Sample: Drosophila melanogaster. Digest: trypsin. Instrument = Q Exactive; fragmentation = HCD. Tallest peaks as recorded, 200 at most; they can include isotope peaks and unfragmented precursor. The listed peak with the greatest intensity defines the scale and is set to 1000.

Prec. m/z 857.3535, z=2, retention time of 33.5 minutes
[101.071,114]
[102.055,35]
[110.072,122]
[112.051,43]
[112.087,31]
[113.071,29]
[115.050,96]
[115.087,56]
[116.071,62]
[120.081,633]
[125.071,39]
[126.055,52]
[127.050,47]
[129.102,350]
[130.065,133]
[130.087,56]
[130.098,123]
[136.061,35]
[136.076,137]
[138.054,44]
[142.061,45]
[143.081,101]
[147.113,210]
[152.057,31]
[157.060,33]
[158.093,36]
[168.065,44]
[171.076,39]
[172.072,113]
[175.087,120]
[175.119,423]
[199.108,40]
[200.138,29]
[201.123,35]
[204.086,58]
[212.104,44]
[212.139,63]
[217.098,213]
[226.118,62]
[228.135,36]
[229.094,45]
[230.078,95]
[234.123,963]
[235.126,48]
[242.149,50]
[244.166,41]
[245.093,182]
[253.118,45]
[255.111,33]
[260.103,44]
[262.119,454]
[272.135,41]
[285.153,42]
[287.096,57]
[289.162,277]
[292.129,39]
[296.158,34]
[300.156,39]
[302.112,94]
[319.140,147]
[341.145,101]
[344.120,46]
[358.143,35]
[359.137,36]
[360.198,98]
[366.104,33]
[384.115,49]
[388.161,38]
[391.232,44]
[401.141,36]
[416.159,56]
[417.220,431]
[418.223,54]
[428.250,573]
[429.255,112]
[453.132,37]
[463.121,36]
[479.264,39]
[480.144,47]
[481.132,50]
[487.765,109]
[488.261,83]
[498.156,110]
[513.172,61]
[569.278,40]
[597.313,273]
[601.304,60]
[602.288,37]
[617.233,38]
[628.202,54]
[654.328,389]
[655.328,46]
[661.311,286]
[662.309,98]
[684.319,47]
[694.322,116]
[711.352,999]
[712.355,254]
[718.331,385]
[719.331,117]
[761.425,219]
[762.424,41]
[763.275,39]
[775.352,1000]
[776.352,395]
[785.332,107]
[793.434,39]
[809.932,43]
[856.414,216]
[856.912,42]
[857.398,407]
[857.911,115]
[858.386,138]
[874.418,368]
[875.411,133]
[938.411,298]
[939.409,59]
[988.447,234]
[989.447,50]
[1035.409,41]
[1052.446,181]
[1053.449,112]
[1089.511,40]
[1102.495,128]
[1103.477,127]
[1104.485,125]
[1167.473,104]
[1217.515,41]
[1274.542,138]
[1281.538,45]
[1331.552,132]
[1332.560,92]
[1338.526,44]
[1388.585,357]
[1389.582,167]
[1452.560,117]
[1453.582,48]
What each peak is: 775.35 [y8] | 711.35 [y8-CH4SO] | 234.12 [a2] | 120.08 [imm F] | 262.12 [b2] | 417.22 [y4] | 175.12 [y1] | 776.35 [y8 isotope] | 654.33 [y7-CH4SO] | 718.33 [y7] | 874.42 [y9-CH4SO] | 1388.59 [y15-CH4SO] | 938.41 [y9] | 661.31 [y6] | 289.16 [y2] | 597.31 [y6-CH4SO] | 712.36 [y8-CH4SO isotope] | 245.09 [b2-NH3] | 1052.45 [y10] | 1389.58 [y15-CH4SO isotope] | 319.14 [b3] | 1274.54 [y13-CH4SO] | 136.08 [imm Y] | 719.33 [y7 isotope] | 172.07 [internal GN] | 1053.45 [y10 isotope] | 1167.47 [y11] | 662.31 [y6 isotope] | 360.20 [y3] | 115.05 [internal GG] | 230.08 [internal NN(+0.98)] | 302.11 [b3-NH3] | 939.41 [y9 isotope] | 287.10 [internal GNN(+0.98)] | 416.16 [b5-NH3] | 418.22 [y4 isotope] | 235.13 [a2 isotope] | 655.33 [y7-CH4SO isotope] | 344.12 [internal NN(+0.98)N] | 1281.54 [y12] | 229.09 [internal GGN] | 212.10 [internal GGP] | 272.14 [y2-NH3] | 401.14 [internal GNN(+0.98)N] | 359.14 [b4-NH3] | 158.09 [y1-NH3] | 112.09 [imm R-NH3]
Rank 1: NFGGGNN(+0.98)NYGGPM(+15.99)GANR
How sure: strong
Not ruled out: NFGGGN(+0.98)NNYGGPM(+15.99)GANR [very weak]
Localization is not certain.
PTMs: deamidation on N7 and oxidation on M13; Molecular formula: C69H100N24O26S; Calculated mass: 1712.6961 Da; Error: -2.1 ppm; Explained intensity: 59%; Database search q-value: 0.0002; Precursor neutral mass: 1712.692 Da; Stretches of unproven order: N1-F2, P12-M13